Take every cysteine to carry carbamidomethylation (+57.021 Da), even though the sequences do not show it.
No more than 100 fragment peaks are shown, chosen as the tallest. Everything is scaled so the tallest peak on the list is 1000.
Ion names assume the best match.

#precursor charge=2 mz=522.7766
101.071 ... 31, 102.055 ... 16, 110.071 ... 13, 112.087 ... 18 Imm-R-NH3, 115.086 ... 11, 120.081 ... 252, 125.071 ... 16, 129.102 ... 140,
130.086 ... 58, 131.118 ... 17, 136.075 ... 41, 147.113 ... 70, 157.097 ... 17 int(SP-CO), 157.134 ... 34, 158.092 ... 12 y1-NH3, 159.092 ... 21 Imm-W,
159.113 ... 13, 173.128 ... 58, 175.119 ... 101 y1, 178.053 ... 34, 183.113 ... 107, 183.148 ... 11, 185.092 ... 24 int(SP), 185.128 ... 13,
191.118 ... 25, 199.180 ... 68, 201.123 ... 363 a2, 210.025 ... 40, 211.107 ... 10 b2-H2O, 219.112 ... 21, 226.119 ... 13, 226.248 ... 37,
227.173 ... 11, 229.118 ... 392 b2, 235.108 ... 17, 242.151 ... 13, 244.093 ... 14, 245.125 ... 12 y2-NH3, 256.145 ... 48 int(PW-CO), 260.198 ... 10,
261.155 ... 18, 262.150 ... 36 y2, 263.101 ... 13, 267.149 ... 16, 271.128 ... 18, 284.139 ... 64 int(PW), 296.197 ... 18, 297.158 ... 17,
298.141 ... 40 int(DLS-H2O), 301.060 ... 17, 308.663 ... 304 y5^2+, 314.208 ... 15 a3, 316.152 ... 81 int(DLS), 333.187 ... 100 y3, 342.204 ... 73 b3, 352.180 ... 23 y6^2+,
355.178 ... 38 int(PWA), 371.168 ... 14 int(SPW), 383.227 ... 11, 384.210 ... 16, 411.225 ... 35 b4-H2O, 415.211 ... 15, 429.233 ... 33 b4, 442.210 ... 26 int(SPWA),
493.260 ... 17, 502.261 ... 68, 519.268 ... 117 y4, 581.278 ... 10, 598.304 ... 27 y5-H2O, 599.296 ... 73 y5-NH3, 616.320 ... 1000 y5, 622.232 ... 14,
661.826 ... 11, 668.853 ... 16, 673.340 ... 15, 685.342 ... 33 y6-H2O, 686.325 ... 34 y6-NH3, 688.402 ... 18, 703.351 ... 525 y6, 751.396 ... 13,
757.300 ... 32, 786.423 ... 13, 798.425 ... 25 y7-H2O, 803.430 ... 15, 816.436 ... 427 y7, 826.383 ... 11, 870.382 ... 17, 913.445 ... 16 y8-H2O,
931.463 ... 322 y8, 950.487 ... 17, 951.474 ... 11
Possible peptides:
1) LDLSPWASR: very high, 99%
Calculated monoisotopic mass: 1043.5400 Da | Error: -1.3 ppm | Matched intensity: 73%

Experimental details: Enzymatic digestion was performed using trypsin. The instrument used was Orbitrap Exploris 480.